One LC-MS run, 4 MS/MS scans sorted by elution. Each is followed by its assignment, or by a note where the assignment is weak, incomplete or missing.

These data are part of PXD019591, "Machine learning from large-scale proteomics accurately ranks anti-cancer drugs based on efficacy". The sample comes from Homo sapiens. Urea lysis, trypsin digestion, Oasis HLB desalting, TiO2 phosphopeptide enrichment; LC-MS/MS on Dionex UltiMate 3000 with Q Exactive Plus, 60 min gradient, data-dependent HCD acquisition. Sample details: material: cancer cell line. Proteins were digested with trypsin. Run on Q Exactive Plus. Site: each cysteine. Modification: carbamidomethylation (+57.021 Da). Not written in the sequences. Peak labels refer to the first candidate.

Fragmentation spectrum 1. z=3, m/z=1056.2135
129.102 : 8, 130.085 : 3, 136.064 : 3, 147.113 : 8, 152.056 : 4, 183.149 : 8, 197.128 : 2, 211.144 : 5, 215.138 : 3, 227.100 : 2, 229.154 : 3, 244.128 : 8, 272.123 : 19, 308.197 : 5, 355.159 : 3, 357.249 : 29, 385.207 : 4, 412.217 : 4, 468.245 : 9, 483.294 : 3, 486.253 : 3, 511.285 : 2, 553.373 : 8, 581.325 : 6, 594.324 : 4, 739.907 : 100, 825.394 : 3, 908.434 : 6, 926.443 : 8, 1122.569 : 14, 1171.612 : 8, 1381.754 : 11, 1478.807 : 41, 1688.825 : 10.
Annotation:
129.10,y1-H2O
130.09,y1-NH3
147.11,y1
183.15,internal PL-CO
197.13,internal VP
211.14,internal PL
215.14,internal LT
244.13,a3
272.12,b3
308.20,internal PPL
357.25,y3
385.21,b4
412.22,internal PAKD
468.25,b5-H2O
486.25,b5
511.29,internal PAKDV
553.37,y5
581.33,b6-H2O
739.91,y14++
1171.61,y11
1381.75,y13
1478.81,y14
1688.83,b16
Peptide call: DGVLTLANNVT[+79.9663]PAKDVPPLSETEATPVPIK (90%)

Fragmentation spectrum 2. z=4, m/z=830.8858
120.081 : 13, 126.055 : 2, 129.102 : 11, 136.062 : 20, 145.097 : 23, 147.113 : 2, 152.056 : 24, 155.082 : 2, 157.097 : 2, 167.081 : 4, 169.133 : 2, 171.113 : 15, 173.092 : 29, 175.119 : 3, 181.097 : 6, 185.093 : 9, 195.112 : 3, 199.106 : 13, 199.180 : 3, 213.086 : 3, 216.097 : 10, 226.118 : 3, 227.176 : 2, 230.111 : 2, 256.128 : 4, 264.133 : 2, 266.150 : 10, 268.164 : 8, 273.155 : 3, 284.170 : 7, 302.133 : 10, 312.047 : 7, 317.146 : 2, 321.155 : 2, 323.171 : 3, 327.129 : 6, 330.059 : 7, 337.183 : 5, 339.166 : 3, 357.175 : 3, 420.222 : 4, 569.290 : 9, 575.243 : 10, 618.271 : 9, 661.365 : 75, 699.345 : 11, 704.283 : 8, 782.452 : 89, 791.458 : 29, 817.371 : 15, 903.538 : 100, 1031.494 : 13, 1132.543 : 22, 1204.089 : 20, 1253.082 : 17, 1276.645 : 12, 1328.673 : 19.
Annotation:
120.08,immonium F
129.10,y1-H2O
145.10,a2
147.11,y1
155.08,b2-H2O
173.09,b2
256.13,internal PSA
273.16,internal SGK
284.17,y2
302.13,b3
317.15,internal SQT
357.18,internal TPSA
420.22,internal FSGK
575.24,y4
618.27,b6
699.35,y12-H3PO4++
704.28,y5
817.37,y6
1031.49,y8
1132.54,y9
1204.09,y22-H3PO4++
1253.08,y22++
1328.67,y11
Peptide call: TAESQTPTPSATSFFSGKS[+79.9663]PVTTLLECMHK (80%)

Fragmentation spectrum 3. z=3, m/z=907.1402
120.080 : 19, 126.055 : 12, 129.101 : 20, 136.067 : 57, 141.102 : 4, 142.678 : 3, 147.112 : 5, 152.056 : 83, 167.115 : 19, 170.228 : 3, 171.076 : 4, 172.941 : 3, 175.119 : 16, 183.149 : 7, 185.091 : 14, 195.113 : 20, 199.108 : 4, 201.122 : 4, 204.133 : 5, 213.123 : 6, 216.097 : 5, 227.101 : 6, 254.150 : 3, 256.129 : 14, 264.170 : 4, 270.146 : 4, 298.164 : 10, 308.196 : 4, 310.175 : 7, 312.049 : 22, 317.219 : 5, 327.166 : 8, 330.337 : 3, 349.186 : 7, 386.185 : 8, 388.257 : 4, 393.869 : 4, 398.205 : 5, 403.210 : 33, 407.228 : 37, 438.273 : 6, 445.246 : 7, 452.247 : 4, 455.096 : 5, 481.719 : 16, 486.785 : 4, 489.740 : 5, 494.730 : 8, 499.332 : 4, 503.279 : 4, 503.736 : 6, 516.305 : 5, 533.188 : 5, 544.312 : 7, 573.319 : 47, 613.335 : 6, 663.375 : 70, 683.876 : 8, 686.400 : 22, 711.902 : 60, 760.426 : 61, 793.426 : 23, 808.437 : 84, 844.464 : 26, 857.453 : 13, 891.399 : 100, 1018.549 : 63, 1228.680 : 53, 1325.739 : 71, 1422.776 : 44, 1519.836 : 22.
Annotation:
120.08,immonium F
175.12,y1
185.09,internal PS
195.11,internal PP
199.11,b2
201.12,internal LS
256.13,internal PSA
308.20,internal PPL
445.25,b4
452.25,y9-H2O++
544.31,b5
613.34,b6-H3PO4
663.38,y13++
711.90,y14++
760.43,y15++
891.40,b8-H2O
1018.55,y10
1228.68,y12
1325.74,y13
1422.78,y14
1519.84,y15
Peptide call: TPVFVS[+79.9663]PTPPPPPPPLPSALSTSSLR (80%); TPVFVSPT[+79.9663]PPPPPPPLPSALSTSSLR (10%)
Positional isomers that this scan does not fully resolve.

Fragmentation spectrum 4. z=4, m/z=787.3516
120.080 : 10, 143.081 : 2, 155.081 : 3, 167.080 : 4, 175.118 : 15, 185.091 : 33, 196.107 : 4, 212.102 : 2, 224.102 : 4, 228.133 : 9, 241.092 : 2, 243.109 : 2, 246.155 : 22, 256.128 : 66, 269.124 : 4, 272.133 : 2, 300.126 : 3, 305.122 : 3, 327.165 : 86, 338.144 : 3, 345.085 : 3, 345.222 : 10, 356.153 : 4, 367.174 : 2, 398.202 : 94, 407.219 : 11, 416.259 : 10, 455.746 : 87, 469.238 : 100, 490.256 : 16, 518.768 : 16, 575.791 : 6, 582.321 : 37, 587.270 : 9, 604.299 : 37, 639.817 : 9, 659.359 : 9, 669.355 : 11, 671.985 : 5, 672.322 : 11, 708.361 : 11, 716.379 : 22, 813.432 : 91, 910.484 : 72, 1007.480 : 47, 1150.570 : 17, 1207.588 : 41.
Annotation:
143.08,internal AA
155.08,internal PG
167.08,b2-H2O
175.12,y1
185.09,b2
212.10,internal PGG
228.13,a3
243.11,internal AGGG
246.16,y2
256.13,b3
327.17,b4
345.22,y3
398.20,b5
407.22,y8++
416.26,y4
455.75,y9++
469.24,b6
490.26,y10-H3PO4++
518.77,y11-H3PO4++
575.79,y13-H3PO4++
582.32,b7
604.30,y14-H3PO4++
639.82,y15-H3PO4++
659.36,y6
669.36,b8
708.36,b9-H2O
716.38,y7
813.43,y8
910.48,y9
1007.48,y26-H3PO4++
1150.57,y13-H3PO4
1207.59,y14-H3PO4
Peptide call: [+42.0106]-AAAAAALSGAGT[+79.9663]PPAGGGAGGGGAGGGGS[+79.9663]PPGGWAVAR (95%)